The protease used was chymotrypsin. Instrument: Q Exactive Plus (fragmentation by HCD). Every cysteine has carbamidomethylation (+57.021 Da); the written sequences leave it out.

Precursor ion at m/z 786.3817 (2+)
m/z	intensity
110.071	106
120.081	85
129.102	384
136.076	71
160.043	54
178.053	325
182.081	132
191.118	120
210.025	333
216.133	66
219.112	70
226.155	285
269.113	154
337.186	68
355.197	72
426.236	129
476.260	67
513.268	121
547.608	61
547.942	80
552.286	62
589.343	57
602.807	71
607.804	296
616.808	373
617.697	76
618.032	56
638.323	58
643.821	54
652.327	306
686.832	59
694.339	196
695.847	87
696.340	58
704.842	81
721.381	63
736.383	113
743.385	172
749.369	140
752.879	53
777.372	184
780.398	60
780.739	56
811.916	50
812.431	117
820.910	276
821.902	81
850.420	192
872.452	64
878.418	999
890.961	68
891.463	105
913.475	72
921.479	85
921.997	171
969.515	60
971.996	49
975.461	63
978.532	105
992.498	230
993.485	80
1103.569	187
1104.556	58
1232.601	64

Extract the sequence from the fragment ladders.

The uncharged mass of the precursor at m/z 786.3817 (2+) is 1570.749 Da.

With water plus a proton (19.018) as the starting point, the y ladder from the C-terminus reads:
y1 182.081: +163.063 = Y
y2 269.113: +87.032 = S
y 694.339: +425.226 = an unread stretch
Going from the last y ion to the whole peptide (MH+): 877.42 = an unread stretch

For the b series, read from the N-terminus and start from a proton (1.007):
b2 219.112: +218.105 = a gap that may be A + F (this step gives no order)
b4 476.260: +257.148 = a gap that may be E + K, or R + T (this step gives no order)
b5 589.343: +113.083 = L/I
b6 749.369: +160.026 = C(+57.02)
b7 878.418: +129.049 = E
b8 975.461: +97.043 = P
b9 1103.569: +128.108 = K
b10 1232.601: +129.032 = E
Last b -> MH+ - H2O (whole peptide): 321.14 = an unread stretch

Given the precursor mass, the b ion at 1232.601 and the y ion at 269.113 break bonds that are 71.05 apart: A

Combined: (218.105 Da)(257.148 Da)LCEPKEASY. These steps give only the mass of each gap. Any L could be I.

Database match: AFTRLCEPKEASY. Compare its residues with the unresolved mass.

218.105 Da is AF, whose residues add up to 218.106.
257.148 Da is TR, whose residues add up to 257.149.
Its calculated mass is 1570.745 Da, and the precursor gives 1570.749.

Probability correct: 99%
Annotated peaks:
| m/z | ion |
|---|---|
| 120.081 | immonium F |
| 136.076 | immonium Y |
| 182.081 | y1 |
| 191.118 | a2 |
| 219.112 | b2 |
| 226.155 | internal PK |
| 269.113 | y2 |
| 337.186 | internal EPK-18 |
| 355.197 | internal EPK |
| 426.236 | internal PKEA |
| 476.260 | b4 |
| 513.268 | internal PKEAS |
| 552.286 | b9^2+ |
| 589.343 | b5 |
| 607.804 | b10-18^2+ |
| 616.808 | b10^2+ |
| 643.821 | b11-17^2+ |
| 652.327 | b11^2+ |
| 686.832 | b12-18^2+ |
| 694.339 | y6 |
| 695.847 | b12^2+ |
| 721.381 | a6 |
| 749.369 | b6 |
| 777.372 | precursor-18^2+ |
| 850.420 | a7 |
| 878.418 | b7 |
| 975.461 | b8 |
| 1103.569 | b9 |
| 1232.601 | b10 |